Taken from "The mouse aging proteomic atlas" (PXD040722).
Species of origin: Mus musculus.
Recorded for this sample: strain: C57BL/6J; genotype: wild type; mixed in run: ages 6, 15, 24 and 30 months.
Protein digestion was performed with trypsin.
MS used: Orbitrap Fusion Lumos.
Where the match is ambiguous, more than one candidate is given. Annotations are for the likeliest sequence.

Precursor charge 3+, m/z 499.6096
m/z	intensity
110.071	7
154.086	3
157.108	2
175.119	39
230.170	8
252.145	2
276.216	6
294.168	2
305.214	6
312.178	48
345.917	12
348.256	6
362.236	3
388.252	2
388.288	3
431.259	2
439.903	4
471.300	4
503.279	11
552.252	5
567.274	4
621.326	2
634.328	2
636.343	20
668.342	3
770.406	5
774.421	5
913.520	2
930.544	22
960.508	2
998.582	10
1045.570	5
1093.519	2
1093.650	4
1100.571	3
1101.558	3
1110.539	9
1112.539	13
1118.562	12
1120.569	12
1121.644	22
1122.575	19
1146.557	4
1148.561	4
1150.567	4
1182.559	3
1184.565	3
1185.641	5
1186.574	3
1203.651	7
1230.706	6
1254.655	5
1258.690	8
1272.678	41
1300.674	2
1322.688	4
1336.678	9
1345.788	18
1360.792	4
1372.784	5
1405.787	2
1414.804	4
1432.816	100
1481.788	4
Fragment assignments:
175.119 y1
312.178 y2
930.544 y5
1045.570 y6
567.274 b2
1185.641 b5
1322.688 b6
157.108 y1-18
294.168 y2-18
913.520 y5-17
503.279 b2-64
1121.644 b5-64
110.071 imm. H
305.214 cleaved tag
Candidate peptides:
  [TMTpro]-M[Oxidation]DK[TMTpro]GEHR	95%
Modified residues: a TMTpro tag on the N-terminus, oxidation on M1 and a TMTpro tag on K3
Calculated mass: 1495.8062 Da
Species: Mus musculus
Observed mass: 1495.807 Da
Residues the ladder does not order: K3-E5